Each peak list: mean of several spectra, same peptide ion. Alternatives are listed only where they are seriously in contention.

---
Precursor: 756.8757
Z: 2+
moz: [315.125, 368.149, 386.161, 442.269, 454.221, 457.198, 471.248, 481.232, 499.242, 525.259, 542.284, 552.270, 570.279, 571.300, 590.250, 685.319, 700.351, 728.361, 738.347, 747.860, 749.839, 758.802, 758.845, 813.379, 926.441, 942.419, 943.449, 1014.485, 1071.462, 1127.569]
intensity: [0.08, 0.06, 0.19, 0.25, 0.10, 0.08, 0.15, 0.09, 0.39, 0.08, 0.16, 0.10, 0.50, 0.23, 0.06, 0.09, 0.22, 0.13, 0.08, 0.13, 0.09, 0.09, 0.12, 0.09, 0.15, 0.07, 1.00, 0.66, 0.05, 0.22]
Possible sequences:
1. AAGGELAWGEEPVAR (prob. 90%)
Modifications: none; Calculated mass: 1511.7369 Da; Bonds covered: 6 of 14
Identified fragments: [(315.125, "int(AGGE)"), (368.149, "b5-H2O"), (386.161, "b5"), (442.269, "y4"), (471.248, "a6"), (481.232, "b6-H2O"), (499.242, "b6"), (542.284, "a7"), (552.270, "b7-H2O"), (570.279, "b7"), (700.351, "y6"), (738.347, "b8-H2O"), (747.860, "parent-H2O++"), (813.379, "b9"), (942.419, "b10"), (943.449, "y8"), (1014.485, "y9"), (1071.462, "b11"), (1127.569, "y10")]

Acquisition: Sample species: Zea mays. MS2 fragmentation method: CID.